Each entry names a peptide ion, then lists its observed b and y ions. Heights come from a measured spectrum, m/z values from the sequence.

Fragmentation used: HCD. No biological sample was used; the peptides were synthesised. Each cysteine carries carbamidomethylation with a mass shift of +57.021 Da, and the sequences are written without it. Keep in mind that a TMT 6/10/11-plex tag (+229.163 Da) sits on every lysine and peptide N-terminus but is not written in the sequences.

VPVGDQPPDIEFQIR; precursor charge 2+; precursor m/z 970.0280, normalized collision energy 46
175.119 64 y1
288.203 12 y2
329.239 100 b1
416.262 10 y3
426.291 10 b2
525.360 9 b3
563.330 41 y4
582.381 4 b4
692.373 9 y5
697.408 27 b5
805.457 59 y6
825.467 13 b6
920.484 8 y7
1017.536 13 y8
1114.589 15 y9
1242.648 6 y10
1610.817 1 y14

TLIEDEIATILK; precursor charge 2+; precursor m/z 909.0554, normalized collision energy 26
331.218 34 b1
376.276 91 y1
444.302 44 b2
489.360 85 y2
557.386 71 b3
602.444 34 y3
686.429 46 b4
703.492 54 y4
774.529 70 y5
801.456 100 b5
887.613 39 y6
930.498 44 b6
1016.655 71 y7
1043.582 64 b7
1114.619 49 b8
1131.682 43 y8
1215.667 33 b9
1260.725 63 y9
1328.751 25 b10
1373.809 31 y10
1441.835 42 b11
1486.893 27 y11

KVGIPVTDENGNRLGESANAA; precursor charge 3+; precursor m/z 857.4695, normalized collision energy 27
161.092 9 y2
275.135 13 y3
294.218 4 b1²⁺
343.752 5 b2²⁺
346.172 2 y4
372.263 20 b3²⁺
428.805 100 b4²⁺
433.204 4 y5
477.331 7 b5²⁺
526.865 36 b6²⁺
577.389 15 b7²⁺
587.428 5 b1
619.268 2 y7
634.903 36 b8²⁺
699.424 13 b9²⁺
743.518 5 b3
756.445 7 b10²⁺
784.956 4 b11²⁺
841.978 4 b12²⁺
856.602 33 b4
920.028 7 b13²⁺
976.570 5 b14²⁺
1052.723 4 b6
1059.518 7 y11
1069.602 5 b16²⁺
1113.118 4 b17²⁺
1148.637 9 b18²⁺
1173.561 5 y12
1205.658 5 b19²⁺
1302.603 9 y13
1417.630 4 y14
1518.678 5 y15
1714.799 4 y17

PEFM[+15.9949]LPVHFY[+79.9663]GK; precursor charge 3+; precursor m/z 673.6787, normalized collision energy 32
376.276 8 y1
412.201 15 y4²⁺
433.297 17 y2
456.266 7 b2
480.731 100 y5²⁺
530.265 2 y6²⁺
578.791 34 y7²⁺
598.820 21 b8²⁺
603.334 7 b3
635.333 6 y8²⁺
672.355 7 b9²⁺
676.327 31 y3
750.369 11 b4
782.385 3 y10²⁺
793.869 3 b10²⁺
822.380 2 b11²⁺
823.395 40 y4
863.453 21 b5
960.454 10 y5
1059.575 19 b7
1156.575 5 y7
1196.634 1 b8

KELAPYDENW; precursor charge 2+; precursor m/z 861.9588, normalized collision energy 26
205.097 3 y1
319.140 6 y2
499.326 3 b5²⁺
563.210 1 y4
580.858 9 b6²⁺
587.428 5 b1
638.371 81 b7²⁺
702.892 41 b8²⁺
716.471 9 b2
759.914 100 b9²⁺
823.326 27 y6
829.555 16 b3
894.363 6 y7
900.592 53 b4
1160.708 4 b6
1275.735 7 b7
1404.777 10 b8
1518.820 3 b9